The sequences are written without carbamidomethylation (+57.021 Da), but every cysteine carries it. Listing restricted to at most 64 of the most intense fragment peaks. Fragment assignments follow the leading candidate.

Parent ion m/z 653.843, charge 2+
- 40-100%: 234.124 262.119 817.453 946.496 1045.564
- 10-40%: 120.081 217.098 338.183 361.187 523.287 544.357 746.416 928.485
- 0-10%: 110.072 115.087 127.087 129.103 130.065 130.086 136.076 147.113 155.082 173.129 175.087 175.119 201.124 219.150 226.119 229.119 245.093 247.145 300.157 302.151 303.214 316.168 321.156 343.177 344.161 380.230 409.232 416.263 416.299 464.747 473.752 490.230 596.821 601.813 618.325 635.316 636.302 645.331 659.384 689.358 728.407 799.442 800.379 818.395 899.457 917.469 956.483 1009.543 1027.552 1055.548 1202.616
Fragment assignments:
imm. F 120.081
y1-H2O 129.103
y1-NH3 130.086
y1 147.113
VE-CO internal 201.124
FV-CO internal 219.150
VE internal 229.119
a2 234.124
b2-NH3 245.093
FV internal 247.145
b2 262.119
VEA internal 300.157
y2 303.214
b3-H2O 343.177
b3-NH3 344.161
b3 361.187
y7²⁺ 409.232
y3 416.299
y8-H2O²⁺ 464.747
y8²⁺ 473.752
b4 490.230
y9²⁺ 523.287
y4 544.357
y10²⁺ 596.821
parent-NH3²⁺ 645.331
y5 659.384
y6-H2O 728.407
y6 746.416
y7-H2O 799.442
y7 817.453
y8-H2O 928.485
y8 946.496
y9-H2O 1027.552
y9 1045.564
Best candidate: NFVEASDQIRK (confidence 0.99)
Share of listed intensity explained: 80%; Protein: Serpin B10 (SERPINB10, P48595); Measured neutral mass: 1305.671 Da

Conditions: Sample: Homo sapiens. Sample details: material: stimulated saliva; extract: LysC and trypsin digest; method: nano-LC C18 reversed phase, Q Exactive HF, top12 DDA HCD. Acquired with HCD fragmentation.